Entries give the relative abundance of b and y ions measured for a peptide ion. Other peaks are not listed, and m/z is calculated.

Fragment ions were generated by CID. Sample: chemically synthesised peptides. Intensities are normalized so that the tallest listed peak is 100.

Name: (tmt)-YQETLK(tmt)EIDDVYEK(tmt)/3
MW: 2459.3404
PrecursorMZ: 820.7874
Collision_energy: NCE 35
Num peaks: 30
376.276 13 y_1+
393.234 6 b_1+
505.318 8 y_2+
521.292 4 b_2+
611.366 15 b_6++
650.335 9 b_3+
668.382 21 y_3+
675.887 37 b_7++
732.429 18 b_8++
751.382 5 b_4+
767.450 43 y_4+
789.943 100 b_9++
798.948 10 y_9++
847.456 97 b_10++
855.490 4 y_10++
864.466 5 b_5+
882.477 40 y_5+
896.990 22 b_11++
906.014 14 y_11++
970.535 7 y_12++
978.522 10 b_12++
997.504 12 y_6+
1034.564 5 y_13++
1043.043 17 b_13++
1110.588 8 y_7+
1221.724 2 b_6+
1239.631 5 y_8+
1350.767 1 b_7+
1578.878 1 b_9+
1693.905 1 b_10+

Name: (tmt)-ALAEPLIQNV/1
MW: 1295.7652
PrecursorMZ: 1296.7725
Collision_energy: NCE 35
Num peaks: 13
414.291 11 b_2+
473.272 1 y_4+
485.328 17 b_3+
586.356 8 y_5+
614.371 92 b_4+
683.409 26 y_6+
711.424 11 b_5+
812.451 3 y_7+
824.508 58 b_6+
937.592 100 b_7+
996.572 3 y_9+
1065.651 66 b_8+
1179.693 41 b_9+

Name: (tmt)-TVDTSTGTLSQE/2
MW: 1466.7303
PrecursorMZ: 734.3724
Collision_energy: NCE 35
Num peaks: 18
276.119 11 y_2+
331.218 3 b_1+
363.151 44 y_3+
430.286 10 b_2+
476.235 12 y_4+
545.313 14 b_3+
577.283 9 y_5+
634.304 25 y_6+
646.361 25 b_4+
822.384 9 y_8+
834.441 29 b_6+
891.462 12 b_7+
923.432 5 y_9+
992.510 33 b_8+
1038.459 5 y_10+
1105.594 100 b_9+
1192.626 29 b_10+
1320.684 1 b_11+

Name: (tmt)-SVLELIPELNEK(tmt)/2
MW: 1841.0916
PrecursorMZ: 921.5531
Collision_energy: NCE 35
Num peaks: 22
317.202 5 b_1+
376.276 9 y_1+
416.271 10 b_2+
505.318 4 y_2+
529.355 15 b_3+
619.361 7 y_3+
657.379 3 y_9++
658.397 35 b_4+
732.445 13 y_4+
771.481 57 b_5+
861.488 3 y_5+
884.565 77 b_6+
958.541 100 y_6+
981.618 1 b_7+
1071.625 21 y_7+
1110.661 6 b_8+
1184.709 17 y_8+
1223.745 3 b_9+
1313.751 11 y_9+
1337.788 1 b_10+
1426.835 7 y_10+
1466.830 3 b_11+

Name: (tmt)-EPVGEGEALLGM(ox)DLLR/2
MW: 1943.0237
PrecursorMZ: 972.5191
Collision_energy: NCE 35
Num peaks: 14
359.213 80 b_1+
401.287 40 y_3+
555.334 20 b_3+
720.371 20 y_6+
741.398 60 b_5+
793.416 20 y_15++
927.462 40 b_7+
1017.576 20 y_9+
1111.583 40 b_9+
1203.640 40 y_11+
1224.667 40 b_10+
1389.704 20 y_13+
1543.751 40 b_13+
1585.825 100 y_15+

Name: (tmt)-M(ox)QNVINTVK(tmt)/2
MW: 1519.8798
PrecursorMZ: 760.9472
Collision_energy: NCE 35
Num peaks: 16
376.276 100 y_1+
377.206 23 b_1+
475.344 32 y_2+
505.264 7 b_2+
576.392 28 y_3+
619.307 15 b_3+
690.435 74 y_4+
718.376 36 b_4+
803.519 71 y_5+
831.460 31 b_5+
902.587 18 y_6+
945.503 18 b_6+
1016.630 23 y_7+
1046.550 16 b_7+
1144.689 29 y_8+
1145.619 50 b_8+

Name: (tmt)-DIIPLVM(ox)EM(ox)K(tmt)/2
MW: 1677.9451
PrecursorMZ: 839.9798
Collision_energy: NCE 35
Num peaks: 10
345.197 29 b_1+
376.276 57 y_1+
458.281 43 b_2+
571.365 100 b_3+
781.502 14 b_5+
799.389 29 y_4+
880.570 14 b_6+
1108.594 86 y_7+
1221.678 14 y_8+
1303.684 14 b_9+